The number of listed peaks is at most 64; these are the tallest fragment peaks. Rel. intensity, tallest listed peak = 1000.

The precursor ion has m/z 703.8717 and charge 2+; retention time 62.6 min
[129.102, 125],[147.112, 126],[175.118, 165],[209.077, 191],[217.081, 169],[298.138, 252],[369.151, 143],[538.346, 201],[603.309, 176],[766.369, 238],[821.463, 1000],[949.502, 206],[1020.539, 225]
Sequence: DTVAAQPADLHIR, probability 0.99
Formula: C60H99N19O20
Calculated mass: 1405.7314 Da
Mass error: -1.8 ppm
Share of listed intensity explained: 69%
Cleavages seen: 6 of 12
From protein: DUF1421 domain-containing protein (CHLRE_13g590650v5, A0A2K3D123)
Position in protein: 125-137
Species: Chlamydomonas reinhardtii
Neutral mass: 1405.729 Da
Order taken from the database: D1-T2, V3-A4, P7-D9, L10-I12
Assigned peaks: y(1) 175.118 | b(2) 217.081 | b(3)-18 298.138 | y(4) 538.346 | y(7) 821.463 | y(8) 949.502 | y(9) 1020.539

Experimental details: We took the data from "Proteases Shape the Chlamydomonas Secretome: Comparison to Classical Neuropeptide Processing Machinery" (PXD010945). Taxonomy: Chlamydomonas reinhardtii. The sample: material: soluble secretome of mating gametes; extract: SDS-PAGE gel slice, tryptic digest. Protease: trypsin. Instrument | Orbitrap Fusion.